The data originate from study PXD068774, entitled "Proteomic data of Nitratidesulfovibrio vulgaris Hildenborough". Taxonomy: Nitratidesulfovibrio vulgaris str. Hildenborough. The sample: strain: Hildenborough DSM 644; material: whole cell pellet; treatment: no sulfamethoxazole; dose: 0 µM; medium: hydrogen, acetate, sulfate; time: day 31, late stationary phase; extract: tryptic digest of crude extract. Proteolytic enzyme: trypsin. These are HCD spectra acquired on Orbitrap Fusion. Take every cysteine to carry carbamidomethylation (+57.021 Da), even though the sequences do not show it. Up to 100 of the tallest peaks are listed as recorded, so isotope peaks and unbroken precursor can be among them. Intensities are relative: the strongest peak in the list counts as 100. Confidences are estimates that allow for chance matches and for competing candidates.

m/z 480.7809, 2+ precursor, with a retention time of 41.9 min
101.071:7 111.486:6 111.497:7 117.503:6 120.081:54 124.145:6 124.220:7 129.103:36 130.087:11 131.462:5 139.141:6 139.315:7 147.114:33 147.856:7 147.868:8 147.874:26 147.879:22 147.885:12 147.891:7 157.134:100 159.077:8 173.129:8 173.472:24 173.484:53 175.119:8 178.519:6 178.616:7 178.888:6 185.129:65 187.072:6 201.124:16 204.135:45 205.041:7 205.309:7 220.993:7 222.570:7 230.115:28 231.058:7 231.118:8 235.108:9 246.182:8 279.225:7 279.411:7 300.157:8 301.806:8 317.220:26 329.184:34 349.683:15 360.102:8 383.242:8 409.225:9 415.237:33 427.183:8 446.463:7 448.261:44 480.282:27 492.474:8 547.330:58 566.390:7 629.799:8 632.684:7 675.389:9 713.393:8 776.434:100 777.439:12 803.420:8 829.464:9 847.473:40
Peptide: LATQVMLGK (confident)
PTMs: none | Molecular formula: C42H77N11O12S | Calculated monoisotopic mass: 959.5474 Da | Bond coverage: 8 of 8 | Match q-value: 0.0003 | Source protein: Carbamoyl phosphate synthase large chain (carB, Q72FQ1) | Location: 868-876 | Neutral mass: 959.547 Da
Fragment annotation: 101.071 [Imm-Q] | 129.103 [y1-H2O] | 130.087 [y1-NH3] | 147.114 [y1] | 157.134 [a2] | 185.129 [b2] | 204.135 [y2] | 230.115 [int TQ] | 231.118 [int VM] | 317.220 [y3] | 329.184 [int TQV] | 415.237 [y8-H2O++] | 448.261 [y4] | 547.330 [y5] | 675.389 [y6] | 776.434 [y7] | 777.439 [y7 M+1] | 829.464 [y8-H2O] | 847.473 [y8]